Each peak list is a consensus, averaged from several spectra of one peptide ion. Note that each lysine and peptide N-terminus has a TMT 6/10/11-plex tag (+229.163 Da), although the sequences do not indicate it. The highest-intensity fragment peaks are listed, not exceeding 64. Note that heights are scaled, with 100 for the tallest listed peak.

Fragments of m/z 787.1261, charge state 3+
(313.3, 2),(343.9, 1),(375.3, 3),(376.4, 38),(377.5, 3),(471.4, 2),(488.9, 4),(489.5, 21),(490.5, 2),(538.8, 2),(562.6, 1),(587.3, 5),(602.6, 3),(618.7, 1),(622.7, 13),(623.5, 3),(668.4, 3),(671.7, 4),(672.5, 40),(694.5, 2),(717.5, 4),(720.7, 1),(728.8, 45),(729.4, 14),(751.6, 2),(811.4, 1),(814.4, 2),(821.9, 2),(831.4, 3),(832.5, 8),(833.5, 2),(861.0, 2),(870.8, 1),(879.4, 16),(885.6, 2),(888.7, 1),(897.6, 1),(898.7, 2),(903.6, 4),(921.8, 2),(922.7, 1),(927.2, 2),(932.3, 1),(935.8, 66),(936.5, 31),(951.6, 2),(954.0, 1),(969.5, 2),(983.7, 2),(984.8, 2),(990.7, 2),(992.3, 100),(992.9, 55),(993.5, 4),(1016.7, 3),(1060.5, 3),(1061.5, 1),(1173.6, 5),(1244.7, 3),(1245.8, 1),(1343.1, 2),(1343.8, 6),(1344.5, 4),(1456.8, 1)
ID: NPINYTQIAVLADDILK
Match confidence: fairly high, 90%
Next best: none
Cleavages seen: 12 of 16
Order not fixed by the main ion series: N1-N4, T6-Q7
Marked peaks: 376.4 is y1, 377.5 is y1 M+1, 489.5 is y2, 490.5 is y2 M+1, 587.3 is b8++, 602.6 is y3, 622.7 is b9++, 668.4 is b4, 672.5 is b10++, 717.5 is y4, 728.8 is b11++, 821.9 is b13++, 831.4 is b5, 832.5 is y5, 833.5 is y5 M+1, 879.4 is b14++, 927.2 is b15-H2O++, 935.8 is b15++, 983.7 is b16-H2O++, 992.3 is b16++, 1016.7 is y7, 1060.5 is b7, 1061.5 is b7 M+1, 1173.6 is b8, 1244.7 is b9, 1245.8 is b9 M+1, 1343.8 is b10

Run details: Sample organism: Zea mays. Precursor fragmentation: CID. MS2 resolution: low (0.5 m/z tolerance).